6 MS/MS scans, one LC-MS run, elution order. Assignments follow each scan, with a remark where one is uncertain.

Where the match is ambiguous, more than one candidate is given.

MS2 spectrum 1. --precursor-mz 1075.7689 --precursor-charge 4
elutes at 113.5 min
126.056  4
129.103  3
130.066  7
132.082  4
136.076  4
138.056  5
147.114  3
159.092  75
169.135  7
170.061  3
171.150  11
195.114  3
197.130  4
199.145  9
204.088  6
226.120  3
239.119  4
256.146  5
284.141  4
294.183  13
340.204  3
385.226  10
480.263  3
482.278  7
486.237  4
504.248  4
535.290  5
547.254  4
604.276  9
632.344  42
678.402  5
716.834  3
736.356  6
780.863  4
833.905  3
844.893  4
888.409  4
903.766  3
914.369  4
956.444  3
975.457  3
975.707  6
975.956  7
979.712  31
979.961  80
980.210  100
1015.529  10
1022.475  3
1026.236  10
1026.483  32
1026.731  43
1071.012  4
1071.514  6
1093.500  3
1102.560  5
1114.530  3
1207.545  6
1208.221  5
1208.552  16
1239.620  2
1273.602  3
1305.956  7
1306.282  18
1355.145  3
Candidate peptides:
1) VVWPPVPETN[+0.9840]GYHNPQQQSPVYDNNAQHSPSAQPPYQK: possible
2) VVWPPVPETNGYHNPQQQSPVYDNNAQHSPSAQPPYQK isolated at M+1: unlikely
3) VVWPPVPETNGYHN[+0.9840]PQQQSPVYDNNAQHSPSAQPPYQK: unlikely
Assigned peaks (first sequence):
126.056  4 = ?
129.103  3 = y1-H2O
130.066  7 = ?
132.082  4 = ?
136.076  4 = immonium Y
138.056  5 = ?
147.114  3 = y1
159.092  75 = immonium W
169.135  7 = ?
170.061  3 = ?
171.150  11 = a2
195.114  3 = ?
197.130  4 = ?
199.145  9 = b2
204.088  6 = ?
226.120  3 = ?
239.119  4 = ?
256.146  5 = ?
284.141  4 = ?
294.183  13 = internal PPV
340.204  3 = ?
385.226  10 = b3
480.263  3 = internal VWPP
482.278  7 = b4
486.237  4 = internal QPPY
504.248  4 = ?
535.290  5 = y4
547.254  4 = ?
604.276  9 = ?
632.344  42 = y5
678.402  5 = b6
716.834  3 = ?
736.356  6 = ?
780.863  4 = ?
833.905  3 = y15 2+
844.893  4 = ?
888.409  4 = ?
903.766  3 = y24 3+
914.369  4 = ?
956.444  3 = ?
975.457  3 = ?
975.707  6 = ?
975.956  7 = ?
979.712  31 = y35 4+
979.961  80 = y35 4+ isotope
980.210  100 = y35 4+ 2nd isotope
1015.529  10 = y9
1022.475  3 = ?
1026.236  10 = y36 4+
1026.483  32 = y36 4+ isotope
1026.731  43 = y36 4+ 2nd isotope
1071.012  4 = y19 2+
1071.514  6 = precursor-NH3 4+
1093.500  3 = ?
1102.560  5 = y10
1114.530  3 = y20 2+
1207.545  6 = ?
1208.221  5 = y32 3+
1208.552  16 = y32 3+ isotope
1239.620  2 = y11
1273.602  3 = y34 3+
1305.956  7 = y35 3+
1306.282  18 = y35 3+ isotope
1355.145  3 = y24 2+

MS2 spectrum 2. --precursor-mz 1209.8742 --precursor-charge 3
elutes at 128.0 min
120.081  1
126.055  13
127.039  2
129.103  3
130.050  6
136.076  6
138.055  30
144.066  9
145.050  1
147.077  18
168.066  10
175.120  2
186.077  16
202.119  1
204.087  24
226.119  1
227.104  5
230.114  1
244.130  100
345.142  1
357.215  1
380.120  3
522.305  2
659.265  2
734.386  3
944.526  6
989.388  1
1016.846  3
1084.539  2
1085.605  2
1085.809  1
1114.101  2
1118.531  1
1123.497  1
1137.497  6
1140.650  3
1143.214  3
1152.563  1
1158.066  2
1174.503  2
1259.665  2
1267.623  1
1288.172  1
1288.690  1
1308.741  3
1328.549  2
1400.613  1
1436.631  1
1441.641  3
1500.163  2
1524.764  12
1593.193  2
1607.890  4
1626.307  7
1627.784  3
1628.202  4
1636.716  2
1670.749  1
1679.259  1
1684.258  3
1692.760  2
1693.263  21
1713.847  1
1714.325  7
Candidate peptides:
1) GSYSYTNTDGKPETITYFADETGYHAQGESIPQ: possible
Assigned peaks:
120.081  1 = immonium F
126.055  13 = ?
127.039  2 = ?
129.103  3 = ?
130.050  6 = y1-NH3
136.076  6 = immonium Y
138.055  30 = ?
144.066  9 = ?
145.050  1 = ?
147.077  18 = y1
168.066  10 = ?
175.120  2 = ?
186.077  16 = ?
202.119  1 = ?
204.087  24 = ?
226.119  1 = y2-H2O
227.104  5 = y2-NH3
230.114  1 = ?
244.130  100 = y2
345.142  1 = ?
357.215  1 = y3
380.120  3 = ?
522.305  2 = ?
659.265  2 = b6
734.386  3 = ?
944.526  6 = ?
989.388  1 = b9
1016.846  3 = ?
1084.539  2 = ?
1085.605  2 = ?
1085.809  1 = ?
1114.101  2 = ?
1118.531  1 = ?
1123.497  1 = ?
1137.497  6 = ?
1140.650  3 = ?
1143.214  3 = ?
1152.563  1 = ?
1158.066  2 = ?
1174.503  2 = b11
1259.665  2 = ?
1267.623  1 = ?
1288.172  1 = ?
1288.690  1 = ?
1308.741  3 = ?
1328.549  2 = ?
1400.613  1 = b13
1436.631  1 = ?
1441.641  3 = ?
1500.163  2 = ?
1524.764  12 = ?
1593.193  2 = ?
1607.890  4 = ?
1626.307  7 = ?
1627.784  3 = ?
1628.202  4 = ?
1636.716  2 = ?
1670.749  1 = ?
1679.259  1 = ?
1684.258  3 = ?
1692.760  2 = b31 2+
1693.263  21 = ?
1713.847  1 = ?
1714.325  7 = ?

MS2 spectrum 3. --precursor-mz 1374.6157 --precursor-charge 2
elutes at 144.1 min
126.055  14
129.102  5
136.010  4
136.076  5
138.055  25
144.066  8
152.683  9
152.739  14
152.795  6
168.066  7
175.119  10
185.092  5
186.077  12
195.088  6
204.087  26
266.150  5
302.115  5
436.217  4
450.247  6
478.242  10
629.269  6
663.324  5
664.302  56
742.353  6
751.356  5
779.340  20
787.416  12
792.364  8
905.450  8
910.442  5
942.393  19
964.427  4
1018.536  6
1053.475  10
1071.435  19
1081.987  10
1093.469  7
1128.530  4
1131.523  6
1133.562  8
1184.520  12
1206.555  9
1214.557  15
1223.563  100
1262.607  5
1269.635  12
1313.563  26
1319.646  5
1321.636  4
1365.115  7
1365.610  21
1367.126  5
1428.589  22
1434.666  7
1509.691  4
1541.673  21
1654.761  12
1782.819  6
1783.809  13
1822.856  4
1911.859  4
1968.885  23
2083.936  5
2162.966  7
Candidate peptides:
1) WDPSVGHGQEIIDEIEYDGGNSSSR isolated at M+1: confident
Assigned peaks:
126.055  14 = ?
129.102  5 = ?
136.010  4 = ?
136.076  5 = immonium Y
138.055  25 = ?
144.066  8 = ?
152.683  9 = ?
152.739  14 = ?
152.795  6 = ?
168.066  7 = ?
175.119  10 = y1
185.092  5 = internal PS
186.077  12 = ?
195.088  6 = internal GH
204.087  26 = ?
266.150  5 = ?
302.115  5 = b2
436.217  4 = y4
450.247  6 = ?
478.242  10 = internal PSVGH
629.269  6 = ?
663.324  5 = ?
664.302  56 = y7
742.353  6 = ?
751.356  5 = ?
779.340  20 = ?
787.416  12 = ?
792.364  8 = ?
905.450  8 = ?
910.442  5 = ?
942.393  19 = y9
964.427  4 = b9
1018.536  6 = ?
1053.475  10 = y19 2+
1071.435  19 = y10
1081.987  10 = y20 2+
1093.469  7 = b10
1128.530  4 = ?
1131.523  6 = y21 2+
1133.562  8 = ?
1184.520  12 = y11
1206.555  9 = b11
1214.557  15 = y23-H2O 2+
1223.563  100 = y23 2+
1262.607  5 = ?
1269.635  12 = ?
1313.563  26 = y12
1319.646  5 = b12
1321.636  4 = ?
1365.115  7 = precursor-H2O 2+
1365.610  21 = precursor-NH3 2+
1367.126  5 = ?
1428.589  22 = y13
1434.666  7 = b13
1509.691  4 = ?
1541.673  21 = y14
1654.761  12 = y15
1782.819  6 = ?
1783.809  13 = y16
1822.856  4 = ?
1911.859  4 = y17
1968.885  23 = b17
2083.936  5 = b18
2162.966  7 = y20

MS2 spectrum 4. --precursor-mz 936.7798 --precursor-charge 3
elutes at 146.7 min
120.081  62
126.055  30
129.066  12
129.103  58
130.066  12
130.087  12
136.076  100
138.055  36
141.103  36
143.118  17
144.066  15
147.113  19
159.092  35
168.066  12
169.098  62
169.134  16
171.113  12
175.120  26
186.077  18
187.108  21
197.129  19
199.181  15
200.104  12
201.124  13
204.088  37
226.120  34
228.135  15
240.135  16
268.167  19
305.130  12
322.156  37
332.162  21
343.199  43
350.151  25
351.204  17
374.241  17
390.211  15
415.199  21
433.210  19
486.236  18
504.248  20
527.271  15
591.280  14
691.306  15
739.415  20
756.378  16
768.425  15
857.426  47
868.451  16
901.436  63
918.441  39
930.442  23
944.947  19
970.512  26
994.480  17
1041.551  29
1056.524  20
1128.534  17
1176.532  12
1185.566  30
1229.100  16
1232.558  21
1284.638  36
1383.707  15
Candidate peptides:
1) WYLNNQVLEDNDNFAITTQHGASR isolated at M+2: likely
2) WYLN[+0.9840]NQVLEDNDNFAITTQHGASR isolated at M+1: unlikely
The 1 Da shift has two readings: isotope or deamidation.
Assigned peaks (first sequence):
120.081  62 = immonium F
126.055  30 = ?
129.066  12 = internal GA
129.103  58 = ?
130.066  12 = ?
130.087  12 = ?
136.076  100 = immonium Y
138.055  36 = ?
141.103  36 = ?
143.118  17 = ?
144.066  15 = ?
147.113  19 = ?
159.092  35 = immonium W
168.066  12 = ?
169.098  62 = ?
169.134  16 = ?
171.113  12 = ?
175.120  26 = y1
186.077  18 = ?
187.108  21 = ?
197.129  19 = ?
199.181  15 = ?
200.104  12 = ?
201.124  13 = ?
204.088  37 = ?
226.120  34 = ?
228.135  15 = internal LN
240.135  16 = ?
268.167  19 = ?
305.130  12 = ?
322.156  37 = a2
332.162  21 = ?
343.199  43 = ?
350.151  25 = b2
351.204  17 = ?
374.241  17 = ?
390.211  15 = y4
415.199  21 = ?
433.210  19 = ?
486.236  18 = ?
504.248  20 = ?
527.271  15 = y5
591.280  14 = ?
691.306  15 = ?
739.415  20 = ?
756.378  16 = y7
768.425  15 = ?
857.426  47 = y8
868.451  16 = ?
901.436  63 = ?
918.441  39 = ?
930.442  23 = precursor-NH3 3+
944.947  19 = y17 2+
970.512  26 = y9
994.480  17 = y18 2+
1041.551  29 = y10
1056.524  20 = ?
1128.534  17 = ?
1176.532  12 = ?
1185.566  30 = ?
1229.100  16 = y22 2+
1232.558  21 = ?
1284.638  36 = ?
1383.707  15 = ?

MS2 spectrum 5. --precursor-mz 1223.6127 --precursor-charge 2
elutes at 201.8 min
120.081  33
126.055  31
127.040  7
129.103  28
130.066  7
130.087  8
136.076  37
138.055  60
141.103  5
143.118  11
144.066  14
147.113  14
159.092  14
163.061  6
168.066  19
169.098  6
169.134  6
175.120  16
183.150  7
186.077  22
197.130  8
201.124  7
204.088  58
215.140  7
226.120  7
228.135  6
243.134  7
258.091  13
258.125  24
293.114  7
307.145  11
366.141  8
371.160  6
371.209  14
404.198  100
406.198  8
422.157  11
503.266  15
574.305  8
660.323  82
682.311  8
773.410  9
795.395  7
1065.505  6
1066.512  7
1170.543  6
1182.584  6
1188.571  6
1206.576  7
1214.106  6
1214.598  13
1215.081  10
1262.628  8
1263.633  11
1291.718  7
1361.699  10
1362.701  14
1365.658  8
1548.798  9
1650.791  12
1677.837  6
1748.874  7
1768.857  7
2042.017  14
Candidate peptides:
1) EYELFIGEVENTFTIPTADEK isolated at M+1: probable
Assigned peaks:
120.081  33 = immonium F
126.055  31 = ?
127.040  7 = ?
129.103  28 = y1-H2O
130.066  7 = ?
130.087  8 = y1-NH3
136.076  37 = immonium Y
138.055  60 = ?
141.103  5 = ?
143.118  11 = ?
144.066  14 = ?
147.113  14 = y1
159.092  14 = ?
163.061  6 = ?
168.066  19 = ?
169.098  6 = ?
169.134  6 = ?
175.120  16 = ?
183.150  7 = ?
186.077  22 = ?
197.130  8 = ?
201.124  7 = ?
204.088  58 = ?
215.140  7 = ?
226.120  7 = ?
228.135  6 = ?
243.134  7 = ?
258.091  13 = ?
258.125  24 = ?
293.114  7 = b2
307.145  11 = ?
366.141  8 = ?
371.160  6 = ?
371.209  14 = ?
404.198  100 = ?
406.198  8 = internal YEL
422.157  11 = b3
503.266  15 = ?
574.305  8 = ?
660.323  82 = y6
682.311  8 = b5
773.410  9 = y7
795.395  7 = b6
1065.505  6 = ?
1066.512  7 = ?
1170.543  6 = ?
1182.584  6 = ?
1188.571  6 = ?
1206.576  7 = ?
1214.106  6 = ?
1214.598  13 = ?
1215.081  10 = ?
1262.628  8 = ?
1263.633  11 = ?
1291.718  7 = ?
1361.699  10 = ?
1362.701  14 = ?
1365.658  8 = y12
1548.798  9 = ?
1650.791  12 = y15
1677.837  6 = ?
1748.874  7 = ?
1768.857  7 = ?
2042.017  14 = ?

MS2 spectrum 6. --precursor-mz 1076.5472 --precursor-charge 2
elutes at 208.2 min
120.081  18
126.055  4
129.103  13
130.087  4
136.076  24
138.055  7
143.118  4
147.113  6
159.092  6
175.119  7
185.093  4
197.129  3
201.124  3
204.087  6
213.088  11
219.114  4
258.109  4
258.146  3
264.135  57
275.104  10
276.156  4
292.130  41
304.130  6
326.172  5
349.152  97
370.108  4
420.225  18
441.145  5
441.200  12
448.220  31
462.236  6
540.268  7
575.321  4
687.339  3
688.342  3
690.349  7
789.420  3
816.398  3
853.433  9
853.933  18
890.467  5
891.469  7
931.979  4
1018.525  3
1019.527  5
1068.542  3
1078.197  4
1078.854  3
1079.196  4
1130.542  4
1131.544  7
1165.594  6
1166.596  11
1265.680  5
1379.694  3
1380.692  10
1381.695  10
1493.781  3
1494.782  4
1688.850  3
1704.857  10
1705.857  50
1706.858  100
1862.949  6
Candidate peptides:
1) [+57.0215]-AYGVPDIDVFQTVDLWEK: likely
Assigned peaks:
120.081  18 = immonium F
126.055  4 = ?
129.103  13 = y1-H2O
130.087  4 = y1-NH3
136.076  24 = immonium Y
138.055  7 = ?
143.118  4 = ?
147.113  6 = y1
159.092  6 = immonium W
175.119  7 = ?
185.093  4 = internal PD-CO
197.129  3 = internal VP
201.124  3 = internal TV
204.087  6 = ?
213.088  11 = internal PD
219.114  4 = ?
258.109  4 = ?
258.146  3 = y2-H2O
264.135  57 = a2
275.104  10 = ?
276.156  4 = y2
292.130  41 = b2
304.130  6 = ?
326.172  5 = internal PDI
349.152  97 = b3
370.108  4 = ?
420.225  18 = a4
441.145  5 = ?
441.200  12 = internal PDID
448.220  31 = b4
462.236  6 = y3
540.268  7 = internal PDIDV
575.321  4 = y4
687.339  3 = internal PDIDVF
688.342  3 = ?
690.349  7 = y5
789.420  3 = y6
816.398  3 = ?
853.433  9 = ?
853.933  18 = ?
890.467  5 = y7
891.469  7 = ?
931.979  4 = ?
1018.525  3 = y8
1019.527  5 = ?
1068.542  3 = ?
1078.197  4 = ?
1078.854  3 = ?
1079.196  4 = ?
1130.542  4 = ?
1131.544  7 = ?
1165.594  6 = y9
1166.596  11 = ?
1265.680  5 = ?
1379.694  3 = y11
1380.692  10 = ?
1381.695  10 = ?
1493.781  3 = ?
1494.782  4 = ?
1688.850  3 = ?
1704.857  10 = y14
1705.857  50 = ?
1706.858  100 = ?
1862.949  6 = ?

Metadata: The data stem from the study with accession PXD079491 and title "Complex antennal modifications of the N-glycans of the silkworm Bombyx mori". The sample material stems from Bombyx mori. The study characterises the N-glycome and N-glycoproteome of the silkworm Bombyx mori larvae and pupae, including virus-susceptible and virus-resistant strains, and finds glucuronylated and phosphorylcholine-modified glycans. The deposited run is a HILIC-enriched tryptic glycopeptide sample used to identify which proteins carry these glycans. Conditions of this sample: extract: HILIC glycopeptide enrichment, trypsin in-solution digest. Protease: trypsin. Setup: Q Exactive HF, HCD.